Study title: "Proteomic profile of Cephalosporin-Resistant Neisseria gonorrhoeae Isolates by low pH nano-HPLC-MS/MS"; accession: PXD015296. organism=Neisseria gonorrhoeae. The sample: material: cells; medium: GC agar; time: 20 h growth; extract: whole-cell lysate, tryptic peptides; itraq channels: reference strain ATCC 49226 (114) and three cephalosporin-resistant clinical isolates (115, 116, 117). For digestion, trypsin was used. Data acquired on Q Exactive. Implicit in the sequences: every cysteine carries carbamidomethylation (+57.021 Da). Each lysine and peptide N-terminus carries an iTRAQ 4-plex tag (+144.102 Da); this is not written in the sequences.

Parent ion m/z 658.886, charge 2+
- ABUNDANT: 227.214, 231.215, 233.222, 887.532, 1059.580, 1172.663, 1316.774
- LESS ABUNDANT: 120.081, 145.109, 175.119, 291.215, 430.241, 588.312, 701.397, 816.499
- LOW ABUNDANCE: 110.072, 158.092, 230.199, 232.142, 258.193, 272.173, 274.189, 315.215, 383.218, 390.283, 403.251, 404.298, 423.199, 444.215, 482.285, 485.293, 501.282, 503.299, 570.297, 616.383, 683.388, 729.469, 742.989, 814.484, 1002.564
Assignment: LGDASLIQTVR
Match confidence: 0.99
PTMs: only the fixed ones; Formula: C54[13C]3H101N16[15N]O18; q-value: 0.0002; Species: Neisseria gonorrhoeae
Fragment matches:
y1 +R 175.119
y2 +V 274.189
y4 +QT 503.299
y5 +I 616.383
y6 +L 729.469
y7 +S 816.499
y8 +A 887.532
y9 +D 1002.564
y10 +G 1059.580
b1 +L 258.193
b2 +G 315.215
b3 +D 430.241
b4 +A 501.282
b5 +S 588.312
b6 +L 701.397
b7 +I 814.484
y1-NH3 158.092
b5-H2O 570.297
b6-H2O 683.388
a1 230.199
precursor 1316.774
tag ion 145.109